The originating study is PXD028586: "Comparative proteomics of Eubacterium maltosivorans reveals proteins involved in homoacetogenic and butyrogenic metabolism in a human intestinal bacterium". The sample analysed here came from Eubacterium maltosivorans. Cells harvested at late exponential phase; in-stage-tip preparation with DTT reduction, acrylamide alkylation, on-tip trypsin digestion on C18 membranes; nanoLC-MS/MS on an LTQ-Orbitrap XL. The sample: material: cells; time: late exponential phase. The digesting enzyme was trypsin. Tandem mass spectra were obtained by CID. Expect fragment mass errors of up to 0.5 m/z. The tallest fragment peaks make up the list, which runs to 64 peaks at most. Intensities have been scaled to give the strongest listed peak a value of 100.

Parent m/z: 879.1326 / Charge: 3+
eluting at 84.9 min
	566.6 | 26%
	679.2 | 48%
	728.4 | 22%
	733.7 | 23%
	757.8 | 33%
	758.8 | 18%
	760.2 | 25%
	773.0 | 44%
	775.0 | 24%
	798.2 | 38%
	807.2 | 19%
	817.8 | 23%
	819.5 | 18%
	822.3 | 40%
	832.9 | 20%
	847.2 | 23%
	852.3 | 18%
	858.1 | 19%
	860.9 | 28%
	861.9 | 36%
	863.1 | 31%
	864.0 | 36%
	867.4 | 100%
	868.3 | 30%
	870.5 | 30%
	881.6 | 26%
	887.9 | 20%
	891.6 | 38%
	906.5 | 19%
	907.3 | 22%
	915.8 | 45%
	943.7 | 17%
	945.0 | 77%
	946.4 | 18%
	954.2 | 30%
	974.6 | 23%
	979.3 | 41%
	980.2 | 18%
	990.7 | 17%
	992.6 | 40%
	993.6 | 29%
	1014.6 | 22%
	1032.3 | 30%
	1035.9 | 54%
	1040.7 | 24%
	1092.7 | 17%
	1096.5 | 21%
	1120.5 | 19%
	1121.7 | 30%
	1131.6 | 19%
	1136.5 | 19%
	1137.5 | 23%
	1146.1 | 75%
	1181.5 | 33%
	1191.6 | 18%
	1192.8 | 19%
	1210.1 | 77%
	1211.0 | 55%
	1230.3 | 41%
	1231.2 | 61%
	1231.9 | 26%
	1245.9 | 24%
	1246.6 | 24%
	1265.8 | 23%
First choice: VSDALAKEEKDSVAAQTYANVVAVR with an M+1 precursor
Confidence: 45%
Next best: VSDALAKEEKDSVAAQ(deam)TYANVVAVR, 40%
Either deamidation, or the instrument picked a heavier isotope.
Protein match: Lipoprotein (CPZ25_017665, A0A4P9CBQ6)
Labelled peaks for the first candidate:
y7 728.4
b15++ 757.8
b16++ 822.3
y8 891.6
b18++ 954.2
y9-H2O 974.6
y9 992.6
y9 isotope 993.6
y10 1120.5
y21++ 1131.6
b23++ 1181.5
y11 1191.6